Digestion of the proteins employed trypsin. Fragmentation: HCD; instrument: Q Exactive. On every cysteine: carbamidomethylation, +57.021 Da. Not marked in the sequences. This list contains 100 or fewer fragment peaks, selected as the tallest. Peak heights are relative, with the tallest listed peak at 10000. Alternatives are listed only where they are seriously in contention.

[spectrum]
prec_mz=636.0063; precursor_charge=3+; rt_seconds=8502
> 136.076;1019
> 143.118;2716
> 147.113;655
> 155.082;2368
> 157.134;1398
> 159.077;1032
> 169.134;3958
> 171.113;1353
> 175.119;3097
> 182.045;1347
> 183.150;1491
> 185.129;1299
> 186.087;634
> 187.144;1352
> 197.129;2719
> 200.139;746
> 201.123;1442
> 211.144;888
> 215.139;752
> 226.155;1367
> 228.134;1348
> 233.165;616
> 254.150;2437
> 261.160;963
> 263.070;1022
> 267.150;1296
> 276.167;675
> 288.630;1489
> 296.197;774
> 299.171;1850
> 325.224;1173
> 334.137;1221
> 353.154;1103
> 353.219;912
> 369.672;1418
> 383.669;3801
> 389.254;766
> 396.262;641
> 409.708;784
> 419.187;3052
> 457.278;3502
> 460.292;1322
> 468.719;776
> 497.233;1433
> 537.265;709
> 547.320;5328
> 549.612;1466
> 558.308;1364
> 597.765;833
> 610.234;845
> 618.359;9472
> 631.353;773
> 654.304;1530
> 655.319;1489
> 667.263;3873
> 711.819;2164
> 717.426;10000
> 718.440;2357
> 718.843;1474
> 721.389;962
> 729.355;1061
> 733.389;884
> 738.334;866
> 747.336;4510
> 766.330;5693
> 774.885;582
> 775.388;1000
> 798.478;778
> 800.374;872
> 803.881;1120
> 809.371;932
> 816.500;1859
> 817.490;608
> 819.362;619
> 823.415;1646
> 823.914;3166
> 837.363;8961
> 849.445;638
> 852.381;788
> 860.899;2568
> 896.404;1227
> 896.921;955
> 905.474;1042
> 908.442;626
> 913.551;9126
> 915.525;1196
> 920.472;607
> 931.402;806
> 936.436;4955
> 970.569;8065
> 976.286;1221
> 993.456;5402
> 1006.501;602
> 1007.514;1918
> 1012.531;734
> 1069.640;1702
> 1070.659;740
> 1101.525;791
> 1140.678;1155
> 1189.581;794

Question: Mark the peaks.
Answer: [(175.119, "y1"), (276.167, "y2"), (389.254, "y3"), (460.292, "y4"), (547.320, "y5"), (618.359, "y6"), (717.426, "y7"), (816.500, "y8"), (913.551, "y9"), (457.278, "y9^2"), (970.569, "y10"), (1069.640, "y11"), (1140.678, "y12"), (353.154, "b3"), (610.234, "b5"), (667.263, "b6"), (334.137, "b6^2"), (766.330, "b7"), (383.669, "b7^2"), (837.363, "b8"), (419.187, "b8^2"), (936.436, "b9"), (468.719, "b9^2"), (993.456, "b10"), (497.233, "b10^2"), (1189.581, "b12"), (798.478, "y8-18"), (819.362, "b8-18"), (738.334, "a7"), (809.371, "a8"), (908.442, "a9"), (143.118, "internal VA-28"), (155.082, "internal GP"), (157.134, "internal AL-28"), (159.077, "internal AS"), (169.134, "internal PV-28"), (171.113, "internal VA"), (185.129, "internal AL"), (187.144, "internal LT-28"), (197.129, "internal PV"), (215.139, "internal LT"), (228.134, "internal GVA"), (254.150, "internal VGP"), (296.197, "internal PVV"), (353.219, "internal VGPV")]

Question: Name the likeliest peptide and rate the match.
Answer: HTNPCGVAVGPVVASALTR, 99%

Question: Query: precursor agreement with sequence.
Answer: m/z calculated: 636.0036. Resulting error: +4.2 ppm.